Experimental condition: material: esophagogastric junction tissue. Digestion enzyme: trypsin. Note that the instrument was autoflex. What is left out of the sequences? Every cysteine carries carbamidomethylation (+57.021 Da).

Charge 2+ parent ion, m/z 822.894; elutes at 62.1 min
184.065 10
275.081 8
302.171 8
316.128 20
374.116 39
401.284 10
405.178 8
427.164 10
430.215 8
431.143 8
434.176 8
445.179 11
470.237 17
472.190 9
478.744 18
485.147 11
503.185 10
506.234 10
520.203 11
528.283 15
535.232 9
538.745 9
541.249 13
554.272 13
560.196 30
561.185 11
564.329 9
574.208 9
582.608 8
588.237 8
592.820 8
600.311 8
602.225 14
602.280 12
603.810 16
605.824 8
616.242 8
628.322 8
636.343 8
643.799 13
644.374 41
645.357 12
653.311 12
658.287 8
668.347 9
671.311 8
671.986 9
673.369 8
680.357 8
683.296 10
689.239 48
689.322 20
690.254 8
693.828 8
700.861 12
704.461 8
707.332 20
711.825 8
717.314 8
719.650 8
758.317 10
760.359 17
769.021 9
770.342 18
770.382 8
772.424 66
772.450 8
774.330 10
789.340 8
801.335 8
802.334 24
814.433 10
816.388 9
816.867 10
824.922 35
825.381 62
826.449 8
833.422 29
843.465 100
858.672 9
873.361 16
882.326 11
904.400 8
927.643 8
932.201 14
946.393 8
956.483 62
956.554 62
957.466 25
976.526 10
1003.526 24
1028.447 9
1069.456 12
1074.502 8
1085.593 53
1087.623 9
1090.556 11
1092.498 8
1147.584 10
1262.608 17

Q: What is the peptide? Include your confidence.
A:
- DEEWELAQDQLIR, almost certain, 99%

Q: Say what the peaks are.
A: 374.116 (b3+), 401.284 (y3+), 560.196 (b4+), 636.343 (y10++), 644.374 (y5+), 689.239 (b5+), 700.861 (y11++), 772.424 (y6+), 774.330 (a6+), 802.334 (b6+), 826.449 (y7-NH3+), 843.465 (y7+), 873.361 (b7+), 956.554 (y8+), 1085.593 (y9+)
Probable second peptide in the scan: FNEEHIPDSPFVVPVASPSGDAR, 3+, precursor 823.06. Ions: 520.203 (b4+), 689.322 (y7+), 760.359 (y8+), 770.342 (b6+), 956.483 (y10+), 1069.456 (b9+)